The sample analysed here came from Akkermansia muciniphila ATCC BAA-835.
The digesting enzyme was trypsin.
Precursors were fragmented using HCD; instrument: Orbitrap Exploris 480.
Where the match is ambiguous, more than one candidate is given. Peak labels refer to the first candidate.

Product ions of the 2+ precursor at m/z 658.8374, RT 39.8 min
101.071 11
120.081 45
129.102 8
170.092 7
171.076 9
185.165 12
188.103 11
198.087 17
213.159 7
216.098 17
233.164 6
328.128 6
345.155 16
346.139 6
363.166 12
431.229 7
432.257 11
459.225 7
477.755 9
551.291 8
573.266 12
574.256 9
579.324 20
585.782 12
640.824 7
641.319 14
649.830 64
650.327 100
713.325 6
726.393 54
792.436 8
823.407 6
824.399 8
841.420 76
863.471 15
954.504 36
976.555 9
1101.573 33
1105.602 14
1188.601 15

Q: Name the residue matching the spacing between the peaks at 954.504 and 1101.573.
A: Difference 147.069, in line with phenylalanine (F) (residue mass 147.068).

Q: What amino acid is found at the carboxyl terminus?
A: Residue: lysine (K).

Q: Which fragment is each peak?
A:
ion	m/z
y3	432.257
y4	579.324
y5	726.393
y6	841.420
y7	954.504
y7^2+	477.755
y8	1101.573
y8^2+	551.291
y9	1188.601
b2	216.098
b3	363.166
b9^2+	585.782
y1-18	129.102
y6-18	823.407
y6-17	824.399
b2-18	198.087
b3-18	345.155
b3-17	346.139
b4-17	459.225
b5-18	573.266
b5-17	574.256
a1	101.071
a2	188.103
precursor-18^2+	649.830
precursor-17^2+	650.327
Imm-F	120.081

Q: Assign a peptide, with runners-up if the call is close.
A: QSFLDFFREK
ID confidence: 99%

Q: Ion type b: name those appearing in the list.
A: b2, b3 and b9.

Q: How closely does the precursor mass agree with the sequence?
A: The mass error is +3.2 ppm, as the calculated m/z is 658.8353.

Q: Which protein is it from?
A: Alanine--tRNA ligase (alaS, B2UKT4), residues 9 to 18.

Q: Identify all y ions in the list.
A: y3, y4, y5, y6, y7, y8 and y9.